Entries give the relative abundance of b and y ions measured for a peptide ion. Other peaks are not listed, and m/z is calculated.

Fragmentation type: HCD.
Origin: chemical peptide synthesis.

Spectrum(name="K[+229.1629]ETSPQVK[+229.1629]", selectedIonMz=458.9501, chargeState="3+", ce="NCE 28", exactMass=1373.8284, data=[(302.205, 3, "y3^2"), (350.731, 100, "y4^2"), (376.276, 27, "y1"), (394.247, 4, "y5^2"), (450.753, 6, "b6^2"), (475.344, 34, "y2"), (487.308, 10, "b2"), (588.355, 9, "b3"), (603.403, 13, "y3"), (675.387, 62, "b4"), (700.456, 15, "y4")])

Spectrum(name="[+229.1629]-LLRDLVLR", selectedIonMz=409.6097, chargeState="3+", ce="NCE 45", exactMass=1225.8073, data=[(175.119, 100, "y1"), (288.203, 26, "y2"), (306.723, 12, "b3^2"), (343.254, 64, "b1"), (364.237, 82, "b4^2"), (387.271, 20, "y3"), (420.779, 6, "b5^2"), (442.787, 3, "y7^2"), (456.338, 25, "b2"), (470.313, 4, "b6^2"), (500.355, 28, "y4"), (615.382, 15, "y5"), (727.466, 3, "b4"), (840.550, 1, "b5")])

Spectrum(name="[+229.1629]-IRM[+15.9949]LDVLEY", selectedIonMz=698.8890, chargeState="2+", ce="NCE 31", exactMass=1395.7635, data=[(182.081, 22, "y1"), (311.124, 7, "y2"), (343.254, 2, "b1"), (424.208, 3, "y3"), (437.755, 76, "b5^2"), (487.289, 29, "b6^2"), (499.355, 3, "b2"), (543.831, 44, "b7^2"), (608.352, 100, "b8^2"), (874.502, 15, "b5"), (973.570, 17, "b6"), (1086.654, 17, "b7"), (1215.697, 5, "b8")])

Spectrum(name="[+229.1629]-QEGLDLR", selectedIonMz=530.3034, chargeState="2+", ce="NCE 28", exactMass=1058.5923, data=[(175.119, 17, "y1"), (288.203, 100, "y2"), (358.229, 7, "b1"), (487.271, 12, "b2"), (544.293, 3, "b3"), (573.336, 7, "y5"), (657.377, 4, "b4"), (702.378, 4, "y6"), (772.404, 70, "b5"), (885.488, 7, "b6")])

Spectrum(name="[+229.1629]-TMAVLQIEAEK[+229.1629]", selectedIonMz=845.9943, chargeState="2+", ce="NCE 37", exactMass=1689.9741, data=[(331.218, 41, "b1"), (376.276, 65, "y1"), (462.258, 48, "b2"), (505.318, 38, "y2"), (533.295, 100, "b3"), (576.355, 44, "y3"), (632.364, 84, "b4"), (705.398, 37, "y4"), (745.448, 49, "b5"), (818.482, 31, "y5"), (873.507, 51, "b6"), (946.541, 23, "y6"), (986.591, 18, "b7"), (1059.625, 34, "y7"), (1115.633, 16, "b8"), (1158.693, 11, "y8"), (1186.670, 7, "b9"), (1229.730, 10, "y9"), (1315.713, 6, "b10"), (1360.771, 9, "y10")])

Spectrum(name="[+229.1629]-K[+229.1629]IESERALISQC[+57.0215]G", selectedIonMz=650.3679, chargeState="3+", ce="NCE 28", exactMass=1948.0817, data=[(236.070, 100, "y2"), (294.218, 16, "b1^2"), (350.760, 10, "b2^2"), (364.129, 8, "y3"), (415.281, 30, "b3^2"), (451.161, 12, "y4"), (458.797, 5, "b4^2"), (523.318, 16, "b5^2"), (564.245, 3, "y5"), (601.369, 16, "b6^2"), (636.887, 16, "b7^2"), (693.429, 31, "b8^2"), (749.971, 56, "b9^2"), (793.488, 36, "b10^2"), (857.517, 79, "b11^2"), (904.467, 4, "y8"), (1120.542, 4, "y10"), (1362.668, 4, "y12")])

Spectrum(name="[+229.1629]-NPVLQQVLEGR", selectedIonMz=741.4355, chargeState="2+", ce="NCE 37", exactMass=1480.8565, data=[(175.119, 18, "y1"), (232.140, 45, "y2"), (344.213, 100, "b1"), (361.183, 7, "y3"), (441.266, 13, "b2"), (474.267, 9, "y4"), (540.334, 39, "b3"), (569.833, 2, "y10^2"), (573.336, 8, "y5"), (653.418, 29, "b4"), (701.394, 9, "y6"), (781.477, 22, "b5"), (829.453, 16, "y7"), (909.536, 21, "b6"), (942.537, 26, "y8"), (1008.604, 10, "b7"), (1041.605, 8, "y9"), (1138.658, 85, "y10"), (1250.731, 3, "b9")])